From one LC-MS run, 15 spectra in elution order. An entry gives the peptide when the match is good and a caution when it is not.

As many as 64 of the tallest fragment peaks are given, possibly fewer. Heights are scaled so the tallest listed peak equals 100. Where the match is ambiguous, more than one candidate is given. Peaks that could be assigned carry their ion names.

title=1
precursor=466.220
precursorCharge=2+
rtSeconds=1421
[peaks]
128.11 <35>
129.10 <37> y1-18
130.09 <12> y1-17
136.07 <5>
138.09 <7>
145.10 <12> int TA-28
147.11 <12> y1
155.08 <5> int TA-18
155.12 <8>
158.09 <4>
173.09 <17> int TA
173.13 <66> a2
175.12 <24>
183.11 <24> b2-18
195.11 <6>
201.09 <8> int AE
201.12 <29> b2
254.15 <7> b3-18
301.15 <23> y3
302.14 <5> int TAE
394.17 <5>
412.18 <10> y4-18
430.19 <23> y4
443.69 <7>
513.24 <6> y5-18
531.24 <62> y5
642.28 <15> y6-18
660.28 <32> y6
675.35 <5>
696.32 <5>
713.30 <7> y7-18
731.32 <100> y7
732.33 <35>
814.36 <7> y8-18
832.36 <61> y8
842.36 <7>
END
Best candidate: VTAETEN[Ammonia-loss]GK
Match probability: 70%

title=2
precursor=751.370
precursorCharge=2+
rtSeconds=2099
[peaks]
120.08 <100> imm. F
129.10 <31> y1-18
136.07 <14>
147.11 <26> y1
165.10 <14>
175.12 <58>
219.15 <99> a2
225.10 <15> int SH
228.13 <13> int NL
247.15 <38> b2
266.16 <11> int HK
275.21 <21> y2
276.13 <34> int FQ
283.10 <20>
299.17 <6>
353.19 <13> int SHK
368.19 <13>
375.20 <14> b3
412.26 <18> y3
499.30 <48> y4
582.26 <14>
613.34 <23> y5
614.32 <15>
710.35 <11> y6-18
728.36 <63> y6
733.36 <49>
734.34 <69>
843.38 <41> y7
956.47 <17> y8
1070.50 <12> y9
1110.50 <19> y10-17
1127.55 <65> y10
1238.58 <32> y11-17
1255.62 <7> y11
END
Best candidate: VFQGNLDN[Deamidated]NSHKK
Match probability: 65%
Lower-ranked matches: VFQGNLDNN[Deamidated]SHKK (confidence 35%)
The doubt is over which residue is modified.

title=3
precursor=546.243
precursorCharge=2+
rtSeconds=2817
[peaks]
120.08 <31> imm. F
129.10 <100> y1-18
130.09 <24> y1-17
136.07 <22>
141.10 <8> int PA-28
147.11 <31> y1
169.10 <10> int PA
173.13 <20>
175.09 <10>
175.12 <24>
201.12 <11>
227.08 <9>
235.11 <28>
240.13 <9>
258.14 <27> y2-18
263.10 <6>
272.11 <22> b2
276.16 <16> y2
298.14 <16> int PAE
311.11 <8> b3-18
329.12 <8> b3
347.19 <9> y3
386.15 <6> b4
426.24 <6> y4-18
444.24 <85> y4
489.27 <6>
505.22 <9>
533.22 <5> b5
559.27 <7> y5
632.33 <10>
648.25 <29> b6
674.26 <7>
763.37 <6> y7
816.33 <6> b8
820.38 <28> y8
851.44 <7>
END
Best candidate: C[Pyro-carbamidomethyl]KGGFDPAEK
Match probability: 75%

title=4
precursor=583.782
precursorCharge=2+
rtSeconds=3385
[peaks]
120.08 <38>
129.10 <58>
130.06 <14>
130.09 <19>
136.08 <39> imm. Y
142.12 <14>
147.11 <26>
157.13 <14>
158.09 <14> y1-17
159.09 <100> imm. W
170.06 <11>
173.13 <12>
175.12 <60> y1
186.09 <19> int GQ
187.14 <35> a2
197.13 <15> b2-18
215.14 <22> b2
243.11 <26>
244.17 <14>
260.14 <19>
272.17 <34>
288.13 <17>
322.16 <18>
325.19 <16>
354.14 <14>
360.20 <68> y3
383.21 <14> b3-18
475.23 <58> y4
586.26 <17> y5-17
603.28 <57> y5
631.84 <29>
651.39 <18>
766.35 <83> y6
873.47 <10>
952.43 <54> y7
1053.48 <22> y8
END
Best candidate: ITWYQN[Deamidated]GQR
Match probability: 99%
Bond coverage: 7 of 8

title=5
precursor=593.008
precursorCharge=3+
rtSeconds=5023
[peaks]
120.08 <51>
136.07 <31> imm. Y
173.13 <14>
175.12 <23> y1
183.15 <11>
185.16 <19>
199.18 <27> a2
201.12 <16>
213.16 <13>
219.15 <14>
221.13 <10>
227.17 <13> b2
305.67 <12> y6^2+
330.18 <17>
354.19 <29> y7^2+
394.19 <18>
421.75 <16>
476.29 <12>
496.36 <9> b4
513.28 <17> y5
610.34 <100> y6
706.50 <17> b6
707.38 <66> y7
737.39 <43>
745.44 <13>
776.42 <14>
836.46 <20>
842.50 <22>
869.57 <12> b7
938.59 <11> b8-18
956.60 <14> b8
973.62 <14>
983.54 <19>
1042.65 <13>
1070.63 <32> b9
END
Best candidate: ILIRPLYSNPPLN[Ammonia-loss]GAR
Match probability: 70%

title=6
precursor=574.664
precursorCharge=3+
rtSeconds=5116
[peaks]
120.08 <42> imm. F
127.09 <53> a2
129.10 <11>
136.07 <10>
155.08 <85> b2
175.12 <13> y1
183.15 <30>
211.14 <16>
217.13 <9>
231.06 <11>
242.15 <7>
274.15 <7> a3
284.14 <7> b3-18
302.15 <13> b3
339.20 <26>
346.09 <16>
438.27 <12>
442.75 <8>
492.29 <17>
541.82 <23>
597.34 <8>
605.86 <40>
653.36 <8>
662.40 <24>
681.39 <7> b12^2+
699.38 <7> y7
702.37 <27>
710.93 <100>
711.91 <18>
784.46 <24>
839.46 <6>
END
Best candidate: GPFPRRTLPLEPGAGR with an M+1 precursor
Match probability: 50%

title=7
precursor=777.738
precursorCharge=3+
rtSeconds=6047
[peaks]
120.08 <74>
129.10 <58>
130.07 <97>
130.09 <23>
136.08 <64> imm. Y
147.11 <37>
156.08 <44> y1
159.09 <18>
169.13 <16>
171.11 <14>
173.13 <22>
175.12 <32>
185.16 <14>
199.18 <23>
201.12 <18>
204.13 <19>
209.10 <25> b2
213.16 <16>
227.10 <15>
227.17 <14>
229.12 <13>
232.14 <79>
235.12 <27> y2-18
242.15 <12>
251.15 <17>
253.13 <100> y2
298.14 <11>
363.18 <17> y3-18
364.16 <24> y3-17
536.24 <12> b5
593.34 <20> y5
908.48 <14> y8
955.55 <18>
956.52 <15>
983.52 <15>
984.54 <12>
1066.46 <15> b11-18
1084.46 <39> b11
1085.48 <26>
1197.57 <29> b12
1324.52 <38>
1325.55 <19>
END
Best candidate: AHPETPYSGSGILIDSLVLQPH
Match probability: 90%
Bond coverage: 8 of 21

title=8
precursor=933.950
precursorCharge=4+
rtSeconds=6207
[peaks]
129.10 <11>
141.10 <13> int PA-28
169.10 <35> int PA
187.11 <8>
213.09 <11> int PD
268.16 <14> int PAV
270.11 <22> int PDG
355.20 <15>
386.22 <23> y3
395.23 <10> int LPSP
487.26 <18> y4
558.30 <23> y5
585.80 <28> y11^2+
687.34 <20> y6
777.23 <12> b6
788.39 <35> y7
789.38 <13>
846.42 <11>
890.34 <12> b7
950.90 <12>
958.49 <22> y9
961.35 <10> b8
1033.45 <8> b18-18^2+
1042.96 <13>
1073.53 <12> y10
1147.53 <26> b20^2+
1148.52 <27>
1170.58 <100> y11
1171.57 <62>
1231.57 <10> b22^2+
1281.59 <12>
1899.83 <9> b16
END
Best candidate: DFC[Carbamidomethyl]GC[Carbamidomethyl]HIAWSSSQLHLPSPLPAVPDGLTEATPNR with an M+2 precursor
Match probability: 90%
Bond coverage: 14 of 33

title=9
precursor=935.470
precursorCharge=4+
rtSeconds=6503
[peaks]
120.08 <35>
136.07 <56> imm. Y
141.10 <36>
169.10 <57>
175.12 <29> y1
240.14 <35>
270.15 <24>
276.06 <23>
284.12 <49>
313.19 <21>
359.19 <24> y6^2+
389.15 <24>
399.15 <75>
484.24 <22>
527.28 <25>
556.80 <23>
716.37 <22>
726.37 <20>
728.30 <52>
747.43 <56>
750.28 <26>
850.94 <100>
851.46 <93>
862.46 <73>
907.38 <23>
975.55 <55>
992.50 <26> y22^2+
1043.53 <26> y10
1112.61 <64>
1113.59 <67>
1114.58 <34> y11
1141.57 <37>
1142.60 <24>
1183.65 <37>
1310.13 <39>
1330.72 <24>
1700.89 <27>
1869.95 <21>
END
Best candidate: GVGGPSQQVM[Oxidation]TPQGRGTVAAAAAAATASIAGAPTQYPPGR with an M+2 precursor
Match probability: 25%
Lower-ranked matches: GVGGPSQQ[Deamidated]VM[Oxidation]TPQGRGTVAAAAAAATASIAGAPTQYPPGR with an M+1 precursor (confidence 10%); GVGGPSQ[Deamidated]QVM[Oxidation]TPQGRGTVAAAAAAATASIAGAPTQYPPGR with an M+1 precursor (confidence 10%); GVGGPSQQVM[Oxidation]TPQ[Deamidated]GRGTVAAAAAAATASIAGAPTQYPPGR with an M+1 precursor (confidence 10%)
A deamidated peptide is hard to tell from a heavier isotope of the unmodified one.

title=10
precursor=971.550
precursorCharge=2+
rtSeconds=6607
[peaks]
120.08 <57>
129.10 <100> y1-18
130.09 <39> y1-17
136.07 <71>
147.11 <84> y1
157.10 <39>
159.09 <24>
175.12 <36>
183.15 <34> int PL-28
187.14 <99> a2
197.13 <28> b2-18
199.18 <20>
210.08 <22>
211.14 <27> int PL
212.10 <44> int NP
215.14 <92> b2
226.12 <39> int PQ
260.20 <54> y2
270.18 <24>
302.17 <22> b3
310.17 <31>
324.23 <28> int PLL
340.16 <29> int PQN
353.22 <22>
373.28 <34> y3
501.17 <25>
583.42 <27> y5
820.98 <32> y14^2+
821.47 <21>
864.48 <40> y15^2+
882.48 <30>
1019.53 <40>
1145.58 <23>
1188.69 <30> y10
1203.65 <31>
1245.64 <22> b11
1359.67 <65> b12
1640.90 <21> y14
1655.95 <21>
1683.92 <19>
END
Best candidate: TISPQNIDILQNPLLIK plus a sodium ion in place of a proton (+21.982 Da), site not determined
Match probability: 90%

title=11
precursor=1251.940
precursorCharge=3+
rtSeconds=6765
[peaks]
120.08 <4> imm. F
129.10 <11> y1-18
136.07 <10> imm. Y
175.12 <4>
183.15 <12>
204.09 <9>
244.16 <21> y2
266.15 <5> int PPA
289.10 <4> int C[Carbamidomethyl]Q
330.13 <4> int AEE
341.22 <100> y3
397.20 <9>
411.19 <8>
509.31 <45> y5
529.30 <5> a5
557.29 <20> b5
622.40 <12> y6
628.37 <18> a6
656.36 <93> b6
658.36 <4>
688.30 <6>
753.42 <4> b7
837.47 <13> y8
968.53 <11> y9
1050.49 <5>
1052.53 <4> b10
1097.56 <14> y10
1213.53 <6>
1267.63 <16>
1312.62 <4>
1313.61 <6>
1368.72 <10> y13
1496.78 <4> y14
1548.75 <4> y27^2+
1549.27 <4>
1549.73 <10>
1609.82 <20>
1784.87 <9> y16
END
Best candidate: KAEEVVPPAMYQFSQYVC[Carbamidomethyl]QQTGLEMSQLPAPPK with an M+2 precursor
Match probability: 80%

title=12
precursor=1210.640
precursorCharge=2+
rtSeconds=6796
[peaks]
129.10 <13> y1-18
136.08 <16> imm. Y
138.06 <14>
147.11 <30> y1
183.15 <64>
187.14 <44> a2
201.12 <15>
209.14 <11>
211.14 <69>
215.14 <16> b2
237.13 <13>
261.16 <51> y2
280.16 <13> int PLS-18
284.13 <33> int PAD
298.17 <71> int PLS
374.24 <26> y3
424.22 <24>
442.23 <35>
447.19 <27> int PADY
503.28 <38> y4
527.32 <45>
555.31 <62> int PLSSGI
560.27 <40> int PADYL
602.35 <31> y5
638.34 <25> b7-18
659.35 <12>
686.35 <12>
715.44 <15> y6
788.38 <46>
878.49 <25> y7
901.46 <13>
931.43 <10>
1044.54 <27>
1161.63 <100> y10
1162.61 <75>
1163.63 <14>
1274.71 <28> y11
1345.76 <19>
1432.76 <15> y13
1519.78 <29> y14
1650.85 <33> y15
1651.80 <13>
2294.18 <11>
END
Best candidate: TIPLSSGIMSSALPADYLVEINK with an M+1 precursor
Match probability: 99%
Bond coverage: 13 of 22

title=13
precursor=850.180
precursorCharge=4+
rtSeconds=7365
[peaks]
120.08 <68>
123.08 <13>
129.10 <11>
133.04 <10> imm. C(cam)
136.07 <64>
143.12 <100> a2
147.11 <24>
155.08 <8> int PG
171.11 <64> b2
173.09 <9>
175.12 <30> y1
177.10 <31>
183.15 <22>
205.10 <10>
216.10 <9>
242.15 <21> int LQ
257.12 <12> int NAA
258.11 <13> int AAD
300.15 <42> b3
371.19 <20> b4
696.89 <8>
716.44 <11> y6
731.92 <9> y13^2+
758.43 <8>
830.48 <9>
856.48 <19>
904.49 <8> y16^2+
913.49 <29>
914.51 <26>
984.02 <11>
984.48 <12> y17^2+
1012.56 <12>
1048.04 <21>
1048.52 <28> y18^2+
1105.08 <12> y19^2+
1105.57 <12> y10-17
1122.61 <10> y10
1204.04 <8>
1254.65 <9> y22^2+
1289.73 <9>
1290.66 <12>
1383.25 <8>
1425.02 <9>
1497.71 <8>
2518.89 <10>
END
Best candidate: GIEAC[Carbamidomethyl]TNAADALLQC[Carbamidomethyl]MN[Deamidated]VALRPGHDMLLAIR with an M+2 precursor
Match probability: 65%
Lower-ranked matches: GIEAC[Carbamidomethyl]TNAADALLQC[Carbamidomethyl]MNVALRPGHDMLLAIR with an M+3 precursor (confidence 20%)
A deamidated peptide is hard to tell from a heavier isotope of the unmodified one.

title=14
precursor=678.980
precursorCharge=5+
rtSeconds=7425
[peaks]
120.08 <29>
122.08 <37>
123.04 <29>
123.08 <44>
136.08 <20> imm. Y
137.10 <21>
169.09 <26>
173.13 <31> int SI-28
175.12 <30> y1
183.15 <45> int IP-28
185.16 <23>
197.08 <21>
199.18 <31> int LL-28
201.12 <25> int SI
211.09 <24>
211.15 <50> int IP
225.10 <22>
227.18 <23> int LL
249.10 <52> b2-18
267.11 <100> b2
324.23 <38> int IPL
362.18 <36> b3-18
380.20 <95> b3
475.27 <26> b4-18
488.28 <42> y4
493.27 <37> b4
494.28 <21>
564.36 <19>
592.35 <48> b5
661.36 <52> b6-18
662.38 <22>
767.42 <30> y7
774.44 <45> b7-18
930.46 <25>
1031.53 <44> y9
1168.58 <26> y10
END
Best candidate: EHLLVSIPLLISHLGAESIVVHTYAAHALER with an M+2 precursor
Match probability: 90%
Bond coverage: 9 of 30

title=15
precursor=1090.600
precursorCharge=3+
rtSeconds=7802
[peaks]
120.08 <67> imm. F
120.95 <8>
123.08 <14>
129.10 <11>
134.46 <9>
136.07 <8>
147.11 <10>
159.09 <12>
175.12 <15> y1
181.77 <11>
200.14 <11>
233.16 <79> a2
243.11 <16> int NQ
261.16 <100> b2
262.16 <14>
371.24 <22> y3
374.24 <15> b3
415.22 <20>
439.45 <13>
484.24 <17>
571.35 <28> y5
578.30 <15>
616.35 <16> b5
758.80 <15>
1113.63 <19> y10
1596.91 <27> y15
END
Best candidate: FLLNQQIC[Carbamidomethyl]PVLHHAGTVLLNSLLDTVPVR with an M+2 precursor
Match probability: 65%
Lower-ranked matches: FLLNQQ[Deamidated]IC[Carbamidomethyl]PVLHHAGTVLLNSLLDTVPVR with an M+1 precursor (confidence 15%); FLLN[Deamidated]QQIC[Carbamidomethyl]PVLHHAGTVLLNSLLDTVPVR with an M+1 precursor (confidence 5%)
A deamidated peptide is hard to tell from a heavier isotope of the unmodified one.

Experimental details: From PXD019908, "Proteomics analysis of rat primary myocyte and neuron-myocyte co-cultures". Sampled organism(s): Rattus norvegicus. Enzyme used for proteolysis: trypsin. Analysis was carried out on Q Exactive.